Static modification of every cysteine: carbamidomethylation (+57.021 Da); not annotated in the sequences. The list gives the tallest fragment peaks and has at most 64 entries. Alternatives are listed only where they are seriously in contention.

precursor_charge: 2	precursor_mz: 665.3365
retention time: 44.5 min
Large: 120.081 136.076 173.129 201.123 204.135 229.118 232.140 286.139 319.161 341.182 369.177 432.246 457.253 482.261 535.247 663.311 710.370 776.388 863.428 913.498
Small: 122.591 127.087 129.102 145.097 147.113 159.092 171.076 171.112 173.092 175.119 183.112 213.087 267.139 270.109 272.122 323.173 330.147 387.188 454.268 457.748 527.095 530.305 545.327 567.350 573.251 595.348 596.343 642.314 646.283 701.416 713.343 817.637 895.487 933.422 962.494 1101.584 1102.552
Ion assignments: y_1 (147.113) | y_2 (204.135) | y_3 (319.161) | y_4 (432.246) | y_5 (545.327) | y_7 (701.416) | y_9 (913.498) | y_9^2+ (457.253) | b_2 (229.118) | b_3 (286.139) | y_1-18 (129.102) | y_9-18 (895.487) | a_2 (201.123) | internal-LG (171.112) | internal-PD (213.087) | internal-PDG (270.109) | internal-DGV (272.122) | internal-PDGV (369.177) | internal-PDGVL (482.261) | internal-PDGVLI (595.348)
Likeliest peptide: DLGMPDGVLIN[Deamidated]GK
How sure: 0.50
Alternatives: DLGMPDGVIIN[Deamidated]GK (0.50)
The sequence fits with Ile and with Leu.

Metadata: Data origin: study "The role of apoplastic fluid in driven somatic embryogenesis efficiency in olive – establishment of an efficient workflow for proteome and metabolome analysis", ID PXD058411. The biological source of the sample is Olea europaea subsp. europaea. Conditioned medium centrifuged, filtered (0.45/0.22 µm), lyophilized, TCA/acetone precipitated (or loaded directly), S-Trap trypsin digestion, C18 StageTip cleanup; nanoLC on 50 cm C18, 90 min gradient, Orbitrap Exploris 240 positive DDA top20 HCD. Conditions of this sample: strain: cultivar Galega vulgar, embryogenic line; material: conditioned culture medium (secretome). Enzyme: trypsin. Data acquired on Orbitrap Exploris 240.